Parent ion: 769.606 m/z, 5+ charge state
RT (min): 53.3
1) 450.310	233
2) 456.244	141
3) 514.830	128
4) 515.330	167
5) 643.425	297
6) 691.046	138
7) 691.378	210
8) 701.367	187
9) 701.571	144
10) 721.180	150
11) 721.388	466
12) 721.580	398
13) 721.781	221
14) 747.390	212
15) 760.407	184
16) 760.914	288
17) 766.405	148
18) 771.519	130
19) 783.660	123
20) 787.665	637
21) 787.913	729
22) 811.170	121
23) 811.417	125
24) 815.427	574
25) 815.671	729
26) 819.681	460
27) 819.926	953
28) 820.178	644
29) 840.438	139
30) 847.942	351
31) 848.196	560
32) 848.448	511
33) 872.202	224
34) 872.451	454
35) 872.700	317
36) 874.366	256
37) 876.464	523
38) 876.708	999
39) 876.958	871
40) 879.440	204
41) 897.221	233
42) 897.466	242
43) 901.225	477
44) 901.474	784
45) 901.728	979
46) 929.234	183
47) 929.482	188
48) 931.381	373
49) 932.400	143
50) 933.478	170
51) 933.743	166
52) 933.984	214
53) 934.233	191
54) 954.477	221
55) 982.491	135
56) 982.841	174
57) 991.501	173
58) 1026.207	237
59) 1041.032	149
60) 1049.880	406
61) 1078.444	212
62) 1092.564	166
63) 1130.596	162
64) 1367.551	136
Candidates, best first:
#1 LEVNLQAMKAQFERDLQGRDEQSEEKKKQLVR: high
Mods: none | Theoretical neutral mass: 3843.0061 Da | Bonds covered: 12 of 31 | From protein: Myosin-9 (MYH9, P35579) | Organism: Homo sapiens
Peak identities: 450.310 y7++, 456.244 b4, 514.830 y8++, 515.330 y4, 643.425 y5, 691.046 y17+++, 691.378 y17+++ M+1, 701.367 y29^5, 701.571 y29^5 M+1, 721.180 y30^5, 771.519 y6, 1026.207 y25+++, 1049.880 y26+++, 1092.564 y27+++

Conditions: Sample source (organism): Homo sapiens. Sample details: clinical group: rheumatoid arthritis; material: CD14+ monocytes; method: LC-MS/MS Q Exactive. The protein sample was treated with trypsin for digestion. Fragmentation used: HCD.